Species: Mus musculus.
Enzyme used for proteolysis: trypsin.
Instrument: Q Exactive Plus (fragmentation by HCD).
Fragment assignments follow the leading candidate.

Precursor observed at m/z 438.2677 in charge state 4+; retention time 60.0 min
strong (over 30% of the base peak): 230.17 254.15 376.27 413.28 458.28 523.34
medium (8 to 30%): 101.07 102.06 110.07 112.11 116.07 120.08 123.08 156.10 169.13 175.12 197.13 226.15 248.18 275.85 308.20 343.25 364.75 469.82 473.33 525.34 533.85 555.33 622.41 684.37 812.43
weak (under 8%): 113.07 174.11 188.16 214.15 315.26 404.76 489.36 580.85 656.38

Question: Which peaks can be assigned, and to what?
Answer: Imm-Q 101.07, Imm-E 102.06, int(PV-CO) 169.13, int(PV) 197.13, whole tag 230.17, y5^3 275.85, a1 315.26, b1 343.25, y4^2 364.75, y1 376.27, y5-NH3^2 404.76, y5^2 413.28, b2 458.28, y6^2 469.82, y2 473.33, y7-NH3^2 525.34, y7^2 533.85, b3 555.33, a4 656.38, b4 684.37, b5 812.43

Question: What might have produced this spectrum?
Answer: (+229.16)-LDPEQLPVRPK(+229.16) - 99%

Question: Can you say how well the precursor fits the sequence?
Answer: The error is -7.8 ppm relative to the theoretical m/z of 438.2711.

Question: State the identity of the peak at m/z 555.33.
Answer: The peak at m/z 555.33 is the ion b3, which here means the first 3 residues (LDP), charge 1+.

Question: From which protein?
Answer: CD2-associated protein (Cd2ap, Q9JLQ0), residues 447 to 457.